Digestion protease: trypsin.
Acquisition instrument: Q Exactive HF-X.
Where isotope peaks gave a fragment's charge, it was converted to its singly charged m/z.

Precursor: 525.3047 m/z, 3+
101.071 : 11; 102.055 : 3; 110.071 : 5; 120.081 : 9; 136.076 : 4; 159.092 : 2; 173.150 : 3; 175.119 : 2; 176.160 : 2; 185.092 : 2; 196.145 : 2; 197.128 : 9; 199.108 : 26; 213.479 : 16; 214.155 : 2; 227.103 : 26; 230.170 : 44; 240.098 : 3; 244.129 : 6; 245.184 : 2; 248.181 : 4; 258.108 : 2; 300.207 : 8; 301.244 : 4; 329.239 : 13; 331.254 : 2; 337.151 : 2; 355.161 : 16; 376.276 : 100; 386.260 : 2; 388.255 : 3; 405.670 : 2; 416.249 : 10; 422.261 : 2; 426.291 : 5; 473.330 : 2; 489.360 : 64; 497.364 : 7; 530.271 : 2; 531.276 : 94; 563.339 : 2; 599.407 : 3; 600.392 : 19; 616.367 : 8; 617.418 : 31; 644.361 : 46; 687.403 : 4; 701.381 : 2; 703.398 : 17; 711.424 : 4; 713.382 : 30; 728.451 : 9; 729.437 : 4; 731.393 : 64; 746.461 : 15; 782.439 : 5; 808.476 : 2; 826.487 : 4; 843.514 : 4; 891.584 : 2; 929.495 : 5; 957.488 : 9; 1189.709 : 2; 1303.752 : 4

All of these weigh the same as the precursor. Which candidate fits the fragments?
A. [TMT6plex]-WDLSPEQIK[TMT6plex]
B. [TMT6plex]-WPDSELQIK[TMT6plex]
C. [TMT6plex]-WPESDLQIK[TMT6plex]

[TMT6plex]-WDLSPEQIK[TMT6plex], candidate A. The matched b and y ions number 12 for A, 6 for B and 6 for C.

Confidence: 99%
Ions assigned: immonium Q (101.071) | immonium E (102.055) | immonium W (159.092) | internal SP (185.092) | internal PE-CO (199.108) | internal PE (227.103) | tag ion (230.170) | internal EQ-H2O (240.098) | y2++ (245.184) | internal EQ (258.108) | internal PEQ-H2O (337.151) | internal PEQ (355.161) | y1 (376.276) | a1 (388.255) | b1 (416.249) | y5++ (422.261) | y2 (489.360) | b2 (531.276) | y3-H2O (599.407) | y3-NH3 (600.392) | a3 (616.367) | y3 (617.418) | b3 (644.361) | a4 (703.398) | b4-H2O (713.382) | y4-H2O (728.451) | y4-NH3 (729.437) | b4 (731.393) | y4 (746.461) | y5-NH3 (826.487) | y5 (843.514) | a6 (929.495) | b6 (957.488)